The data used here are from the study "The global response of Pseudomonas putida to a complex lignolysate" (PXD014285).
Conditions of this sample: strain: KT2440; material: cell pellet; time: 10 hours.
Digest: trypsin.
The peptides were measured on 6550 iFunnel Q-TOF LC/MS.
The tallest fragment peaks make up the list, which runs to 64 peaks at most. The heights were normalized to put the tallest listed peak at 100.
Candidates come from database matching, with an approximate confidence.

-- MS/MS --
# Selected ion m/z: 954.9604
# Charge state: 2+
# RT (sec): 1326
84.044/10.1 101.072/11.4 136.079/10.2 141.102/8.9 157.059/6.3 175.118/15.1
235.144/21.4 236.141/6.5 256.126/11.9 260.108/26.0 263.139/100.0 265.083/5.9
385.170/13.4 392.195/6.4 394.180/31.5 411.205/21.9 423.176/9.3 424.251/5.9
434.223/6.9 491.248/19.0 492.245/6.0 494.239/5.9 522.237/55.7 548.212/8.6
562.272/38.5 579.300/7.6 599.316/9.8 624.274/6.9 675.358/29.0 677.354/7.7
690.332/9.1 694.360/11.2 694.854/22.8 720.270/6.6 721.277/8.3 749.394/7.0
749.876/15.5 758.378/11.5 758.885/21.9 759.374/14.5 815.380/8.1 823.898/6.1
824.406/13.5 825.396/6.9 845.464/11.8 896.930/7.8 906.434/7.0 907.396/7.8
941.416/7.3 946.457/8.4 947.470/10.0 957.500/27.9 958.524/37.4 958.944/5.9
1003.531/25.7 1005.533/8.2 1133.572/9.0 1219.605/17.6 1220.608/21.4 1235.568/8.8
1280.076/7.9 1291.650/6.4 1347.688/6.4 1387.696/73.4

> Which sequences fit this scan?
VYMQPASEGTGIIAGGAMR (confidence 99%)

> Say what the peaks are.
{"84.044": "Imm-E-H2O", "136.079": "Imm-Y", "175.118": "y1", "235.144": "a2", "256.126": "int(PAS)", "263.139": "b2", "385.170": "int(PASE)", "394.180": "b3", "434.223": "y4", "491.248": "y5", "494.239": "a4", "522.237": "b4", "562.272": "y6", "675.358": "y7", "690.332": "b6", "694.360": "y15²⁺", "749.876": "y16-NH3²⁺", "758.378": "y16²⁺", "815.380": "y17-NH3²⁺", "823.898": "y17²⁺", "845.464": "y9", "896.930": "y18-NH3²⁺", "946.457": "prec-NH3²⁺", "1003.531": "y11", "1219.605": "y13", "1220.608": "y13 isotope", "1387.696": "y15"}

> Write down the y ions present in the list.
y1, y4, y5, y6, y7, y9, y11, y13, y15, y16 and y17.